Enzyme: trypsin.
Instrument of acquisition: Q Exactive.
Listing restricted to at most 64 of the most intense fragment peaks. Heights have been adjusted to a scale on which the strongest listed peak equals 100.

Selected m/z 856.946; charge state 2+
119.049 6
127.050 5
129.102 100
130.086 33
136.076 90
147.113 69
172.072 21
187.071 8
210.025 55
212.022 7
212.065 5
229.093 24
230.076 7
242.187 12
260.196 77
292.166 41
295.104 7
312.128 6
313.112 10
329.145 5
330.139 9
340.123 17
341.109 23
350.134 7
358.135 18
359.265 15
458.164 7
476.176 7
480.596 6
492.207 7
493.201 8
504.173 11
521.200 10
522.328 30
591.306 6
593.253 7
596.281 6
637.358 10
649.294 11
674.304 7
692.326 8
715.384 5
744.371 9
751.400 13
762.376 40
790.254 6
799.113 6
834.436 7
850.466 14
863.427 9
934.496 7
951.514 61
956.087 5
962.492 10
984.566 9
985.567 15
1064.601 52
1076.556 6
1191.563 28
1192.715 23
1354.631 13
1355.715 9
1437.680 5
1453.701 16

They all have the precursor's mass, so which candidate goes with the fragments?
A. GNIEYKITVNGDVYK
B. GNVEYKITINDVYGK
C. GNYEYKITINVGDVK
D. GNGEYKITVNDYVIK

Choice D (GNGEYKITVNDYVIK).

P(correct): 0.99
Labelled peaks: y1-H2O 129.102, imm Y 136.076, y2 260.196, y1 147.113, y8 951.514, y9 1064.601, int(YK) 292.166, b7 762.376, y1-NH3 130.086, y4 522.328, b11 1191.563, b3 229.093, b4-NH3 341.109, b2 172.072, b4 358.135, b4-H2O 340.123, b13 1453.701, y3 359.265, y7 850.466, b12 1354.631, y6 751.400, y2-H2O 242.187, b6 649.294, b5-NH3 504.173, b9 962.492, y5 637.358, b5 521.200, a4 330.139, b8 863.427, b7-H2O 744.371, int(GE) 187.071, a5 493.201, int(VNDY) 492.207, y8-NH3 934.496, int(ND) 230.076, int(GEY) 350.134, b11 2+ 596.281, b3-NH3 212.065, int(VND) 329.145